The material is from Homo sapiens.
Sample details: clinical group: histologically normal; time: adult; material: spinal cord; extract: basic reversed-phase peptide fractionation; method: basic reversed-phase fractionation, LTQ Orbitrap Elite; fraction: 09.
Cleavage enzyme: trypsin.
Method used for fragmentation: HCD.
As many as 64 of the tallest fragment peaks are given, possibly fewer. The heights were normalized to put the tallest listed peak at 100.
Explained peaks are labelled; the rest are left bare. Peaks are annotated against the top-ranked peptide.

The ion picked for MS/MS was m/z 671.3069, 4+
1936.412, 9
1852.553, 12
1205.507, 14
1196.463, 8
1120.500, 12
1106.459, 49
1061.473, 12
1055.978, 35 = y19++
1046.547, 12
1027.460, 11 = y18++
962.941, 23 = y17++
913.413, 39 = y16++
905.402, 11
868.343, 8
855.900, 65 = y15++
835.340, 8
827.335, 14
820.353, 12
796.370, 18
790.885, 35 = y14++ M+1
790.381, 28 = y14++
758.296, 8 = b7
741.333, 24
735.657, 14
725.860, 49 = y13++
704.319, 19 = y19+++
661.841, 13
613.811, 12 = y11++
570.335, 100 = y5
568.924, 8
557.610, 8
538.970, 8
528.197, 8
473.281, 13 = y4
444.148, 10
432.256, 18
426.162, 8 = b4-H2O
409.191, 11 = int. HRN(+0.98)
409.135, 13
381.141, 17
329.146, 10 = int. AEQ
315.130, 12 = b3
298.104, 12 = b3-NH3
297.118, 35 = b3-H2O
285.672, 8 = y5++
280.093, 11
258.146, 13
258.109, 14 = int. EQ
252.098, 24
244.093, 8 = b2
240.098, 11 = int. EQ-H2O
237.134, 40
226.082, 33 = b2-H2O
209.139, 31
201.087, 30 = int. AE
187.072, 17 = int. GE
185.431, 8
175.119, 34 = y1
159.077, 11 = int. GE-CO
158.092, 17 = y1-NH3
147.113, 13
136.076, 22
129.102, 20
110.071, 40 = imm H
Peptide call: ENAEQGEVDMESHRN(+0.98)ANAEPAVQR, probability 60%; or ENAEQGEVDMESHRNAN(+0.98)AEPAVQR, probability 30%
Too few site-determining ions to place the modification firmly.
Taxon: Homo sapiens; Observed mass: 2681.198 Da